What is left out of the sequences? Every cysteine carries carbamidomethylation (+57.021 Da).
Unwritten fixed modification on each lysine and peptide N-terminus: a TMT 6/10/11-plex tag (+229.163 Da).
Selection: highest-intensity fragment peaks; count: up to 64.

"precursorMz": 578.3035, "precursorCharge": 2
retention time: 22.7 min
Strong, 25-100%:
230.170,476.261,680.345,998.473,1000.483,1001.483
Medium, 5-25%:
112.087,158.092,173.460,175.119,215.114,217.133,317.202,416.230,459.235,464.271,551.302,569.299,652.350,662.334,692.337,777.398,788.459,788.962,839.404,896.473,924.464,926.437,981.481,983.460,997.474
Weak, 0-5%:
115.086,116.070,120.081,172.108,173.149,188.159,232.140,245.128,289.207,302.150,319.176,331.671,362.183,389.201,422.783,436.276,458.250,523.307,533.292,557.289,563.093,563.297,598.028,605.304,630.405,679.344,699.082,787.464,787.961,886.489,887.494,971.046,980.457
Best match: SFSEPFGR
Probability correct: 99%
Modifications: only the fixed ones
Chemical formula: C50[13C]4H79N12[15N]O15
Calculated monoisotopic mass: 1154.5923 Da
Mass error: +0.1 ppm
Explained intensity: 60%
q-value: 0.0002
From protein: Myeloid leukemia factor 1 (MLF1, P58340)
Residues: 32-39
Organism: Homo sapiens
Ions assigned: {"112.087": "Imm-R-NH3", "120.081": "Imm-F", "158.092": "y1-NH3", "175.119": "y1", "215.114": "y2-NH3", "217.133": "internal PF-CO", "230.170": "cleaved tag", "232.140": "y2", "245.128": "internal PF", "289.207": "a1", "302.150": "internal PFG", "317.202": "b1", "362.183": "y3-NH3", "436.276": "a2", "458.250": "y4-H2O", "459.235": "y4-NH3", "464.271": "b2", "476.261": "y4", "523.307": "a3", "533.292": "b3-H2O", "551.302": "b3", "569.299": "prec-H2O 2+", "605.304": "y5", "652.350": "a4", "662.334": "b4-H2O", "680.345": "b4", "692.337": "y6", "777.398": "b5", "839.404": "y7", "896.473": "a6", "924.464": "b6", "981.481": "b7"}

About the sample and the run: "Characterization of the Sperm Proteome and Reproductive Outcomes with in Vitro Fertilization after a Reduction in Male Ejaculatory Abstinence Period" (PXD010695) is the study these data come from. Species of origin: Homo sapiens. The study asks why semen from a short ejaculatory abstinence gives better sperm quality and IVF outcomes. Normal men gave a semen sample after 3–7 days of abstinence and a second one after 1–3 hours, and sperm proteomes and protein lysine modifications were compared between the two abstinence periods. The proteins underwent trypsin digestion. Acquisition details: instrument Orbitrap Fusion, fragmentation HCD.